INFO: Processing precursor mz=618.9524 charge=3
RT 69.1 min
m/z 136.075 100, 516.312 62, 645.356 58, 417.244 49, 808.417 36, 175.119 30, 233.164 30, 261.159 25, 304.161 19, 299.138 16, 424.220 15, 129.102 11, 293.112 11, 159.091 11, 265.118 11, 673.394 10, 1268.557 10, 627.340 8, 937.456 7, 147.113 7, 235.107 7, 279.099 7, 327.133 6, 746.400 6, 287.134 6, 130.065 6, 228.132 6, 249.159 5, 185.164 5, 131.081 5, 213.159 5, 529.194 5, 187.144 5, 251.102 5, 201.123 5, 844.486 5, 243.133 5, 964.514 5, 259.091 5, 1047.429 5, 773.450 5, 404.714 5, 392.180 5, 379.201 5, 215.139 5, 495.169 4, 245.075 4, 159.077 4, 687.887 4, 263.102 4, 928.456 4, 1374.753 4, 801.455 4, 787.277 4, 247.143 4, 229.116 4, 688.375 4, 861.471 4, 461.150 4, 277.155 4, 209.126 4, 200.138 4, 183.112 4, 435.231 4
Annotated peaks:
136.08	Imm-Y
516.31	y4
645.36	y5
417.24	y3
808.42	y6
175.12	y1
233.16	a2
261.16	b2
304.16	y2
299.14	internal-YY-CO
424.22	b3
293.11	internal-EY
265.12	internal-EY-CO
1268.56	y10
627.34	y5-H2O
937.46	y7
327.13	internal-YY
287.13	y2-NH3
249.16	internal-LY-CO
185.16	internal-VI-CO
213.16	internal-VI
529.19	internal-YYSD
251.10	internal-YS
201.12	internal-EV-CO
243.13	internal-IE
259.09	internal-EE
1047.43	b8
404.71	y6^2
392.18	internal-YEV
215.14	internal-IE-CO
495.17	internal-YSDE
245.08	internal-DE
229.12	internal-EV
461.15	internal-SDEE
277.16	internal-LY
209.13	y3^2
Sequences that fit:
1. FLYYSDEEYEVIER [0.99]
Modified residues: none; Formula: C86H119N17O29; Calculated monoisotopic mass: 1853.8360 Da; Precursor mass error: -0.3 ppm; Share of listed intensity explained: 79%; Cleavages seen: 10 of 13; Protein: Low-density lipoprotein receptor-related protein 2 (LRP2, F1N6H1); Residues: 1969-1982; Species: Bos taurus

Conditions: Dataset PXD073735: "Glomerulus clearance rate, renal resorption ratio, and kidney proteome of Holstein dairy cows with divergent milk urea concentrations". The sample analysed here came from Bos taurus. Conditions of this sample: strain: German Holstein; material: kidney cortex and medulla; medium: total mixed ration, 15% crude protein. Proteolysis was carried out with trypsin. Acquisition was done on Q Exactive HF.